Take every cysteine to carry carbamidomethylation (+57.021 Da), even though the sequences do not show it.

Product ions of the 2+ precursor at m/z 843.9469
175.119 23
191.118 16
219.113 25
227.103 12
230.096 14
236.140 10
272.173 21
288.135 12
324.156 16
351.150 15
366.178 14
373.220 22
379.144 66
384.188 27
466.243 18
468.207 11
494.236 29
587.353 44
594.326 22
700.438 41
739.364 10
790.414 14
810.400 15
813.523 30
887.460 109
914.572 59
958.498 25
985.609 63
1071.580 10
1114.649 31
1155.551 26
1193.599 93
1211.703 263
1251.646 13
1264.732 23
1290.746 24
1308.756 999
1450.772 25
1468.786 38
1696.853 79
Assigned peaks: 175.119 = y1 +R | 272.173 = y2 +P | 373.220 = y3 +T | 587.353 = y5 +TL | 700.438 = y6 +L | 813.523 = y7 +L | 914.572 = y8 +T | 985.609 = y9 +A | 1114.649 = y10 +E | 1211.703 = y11 +P | 1308.756 = y12 +P | 1468.786 = y13 +C | 219.113 = b2 +FA | 379.144 = b3 +C | 1290.746 = y12-H2O | 1450.772 = y13-H2O | 191.118 = a2 | 351.150 = a3 | 227.103 = int. PE | 324.156 = int. PPE
Candidate: FACPPEATLLTLTPR, 99%
PTMs: only the fixed ones; Formula: C76H123N19O22S; Theoretical neutral mass: 1685.8811 Da; Bonds covered: 12 of 14; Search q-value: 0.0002; Species: Streptomyces rimosus

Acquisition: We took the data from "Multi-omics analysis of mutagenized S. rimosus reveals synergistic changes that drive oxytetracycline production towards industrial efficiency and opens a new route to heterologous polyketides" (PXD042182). This one is from Streptomyces rimosus subsp. rimosus. Experimental condition: material: cells. Proteolysis: trypsin. Run on Q Exactive HF. Charge deconvolution was applied to those fragments whose charge was readable.